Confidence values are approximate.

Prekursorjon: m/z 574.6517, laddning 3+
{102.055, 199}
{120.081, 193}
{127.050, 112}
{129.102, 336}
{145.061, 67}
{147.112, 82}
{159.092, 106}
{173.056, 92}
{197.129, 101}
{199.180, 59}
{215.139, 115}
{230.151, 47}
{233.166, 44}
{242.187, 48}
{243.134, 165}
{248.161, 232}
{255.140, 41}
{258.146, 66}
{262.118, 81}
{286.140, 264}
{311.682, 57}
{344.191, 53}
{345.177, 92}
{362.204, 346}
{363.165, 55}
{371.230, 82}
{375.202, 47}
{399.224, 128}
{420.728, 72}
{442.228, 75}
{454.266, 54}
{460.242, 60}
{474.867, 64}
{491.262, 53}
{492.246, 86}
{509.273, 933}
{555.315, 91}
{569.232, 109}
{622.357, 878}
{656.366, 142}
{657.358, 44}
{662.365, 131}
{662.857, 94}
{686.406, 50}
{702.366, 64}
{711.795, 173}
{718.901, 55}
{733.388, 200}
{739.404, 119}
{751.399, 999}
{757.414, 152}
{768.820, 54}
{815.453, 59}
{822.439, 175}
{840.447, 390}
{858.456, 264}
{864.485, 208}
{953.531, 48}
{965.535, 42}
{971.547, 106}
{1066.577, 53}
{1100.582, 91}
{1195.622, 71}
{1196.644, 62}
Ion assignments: 147.112 -> y1, 248.161 -> y2, 362.204 -> y3, 509.273 -> y4, 255.140 -> y4^2, 622.357 -> y5, 311.682 -> y5^2, 751.399 -> y6, 864.485 -> y7, 965.535 -> y8, 1066.577 -> y9, 1195.622 -> y10, 662.365 -> y11^2, 718.901 -> y12^2, 173.056 -> b2, 286.140 -> b3, 399.224 -> b4, 656.366 -> b6, 757.414 -> b7, 858.456 -> b8, 971.547 -> b9, 1100.582 -> b10, 129.102 -> y1-H2O, 230.151 -> y2-H2O, 344.191 -> y3-H2O, 345.177 -> y3-NH3, 491.262 -> y4-H2O, 492.246 -> y4-NH3, 733.388 -> y6-H2O, 739.404 -> b7-H2O, 840.447 -> b8-H2O, 420.728 -> b8-H2O^2, 953.531 -> b9-H2O, 1196.644 -> b11-NH3, 145.061 -> a2, 258.146 -> a3, 371.230 -> a4, 197.129 -> internal TL-H2O, 215.139 -> internal TL, 242.187 -> internal IK, 243.134 -> internal LE, 262.118 -> internal FN, 363.165 -> internal FNT, 375.202 -> internal IFN, 460.242 -> internal KETT, 102.055 -> immonium E, 120.081 -> immonium F
Proposed sequence: GDIIKETTLEIFNTK (very strong, 99%)
Elemental formula: C77H128N18O26 | Precursor mass error: +5.0 ppm | Matched intensity: 85% | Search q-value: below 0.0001 | Measured neutral mass: 1720.933 Da | Order not fixed by the main ion series: G1-D2

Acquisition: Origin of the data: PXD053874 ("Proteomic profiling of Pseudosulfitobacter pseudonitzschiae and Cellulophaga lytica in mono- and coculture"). The study's record names Cellulophaga lytica and Pseudosulfitobacter pseudonitzschiae. Experimental condition: material: cells from agar colonies; medium: RMAR agar (1.2% agar). Cleavage enzyme: trypsin. MS/MS on Orbitrap Exploris 480, fragmentation by HCD.